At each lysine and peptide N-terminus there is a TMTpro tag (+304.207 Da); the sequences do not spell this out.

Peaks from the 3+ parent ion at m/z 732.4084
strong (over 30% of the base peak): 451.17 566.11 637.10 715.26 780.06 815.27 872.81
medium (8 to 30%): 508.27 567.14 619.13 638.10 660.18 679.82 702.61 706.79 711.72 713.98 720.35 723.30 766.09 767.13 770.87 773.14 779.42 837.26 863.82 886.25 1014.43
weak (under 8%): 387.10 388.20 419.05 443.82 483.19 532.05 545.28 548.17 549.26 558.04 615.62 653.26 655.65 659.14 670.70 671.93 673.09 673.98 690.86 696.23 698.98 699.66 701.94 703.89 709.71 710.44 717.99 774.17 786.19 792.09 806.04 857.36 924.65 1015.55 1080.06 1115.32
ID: NIGAILQTDQAEADK [99%]
Formula: C82[13C]14H161N21[15N]4O32 | Theoretical neutral mass: 2194.2091 Da | Share of listed intensity explained: 71% | Measured neutral mass: 2194.203 Da | Residues the ladder does not order: I2-A4
Fragment annotation: b1 at 419.05; y1 at 451.17; y2-H2O at 548.17; y2 at 566.11; y2 M+1 at 567.14; b9++ at 615.62; y3-H2O at 619.13; y3 at 637.10; y3 M+1 at 638.10; b4 at 660.18; b10++ at 679.82; y10-H2O++ at 702.61; y10++ at 711.72; b11++ at 715.26; y4 at 766.09; y4 M+1 at 767.13; b12-H2O++ at 770.87; b5 at 773.14; b5 M+1 at 774.17; b12++ at 780.06; b13++ at 815.27; y5 at 837.26; b14-H2O++ at 863.82; b14++ at 872.81; b6 at 886.25; b7 at 1014.43; b7 M+1 at 1015.55; b8 at 1115.32

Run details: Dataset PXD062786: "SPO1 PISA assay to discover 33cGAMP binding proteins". The sample was sourced from Bacillus phage SPO1. Sample conditions: material: phage-infected cell lysate; extract: soluble protein after heat treatment (PISA); multiplexed conditions: buffer control, 3′3′-cGAMP 200 µM, 3′3′-cGG 200 µM; heat gradient 48–58 °C. Enzymatic digestion was performed using trypsin. Run on Orbitrap Eclipse, fragmented with CID. Fragment m/z values are accurate only to about 0.5.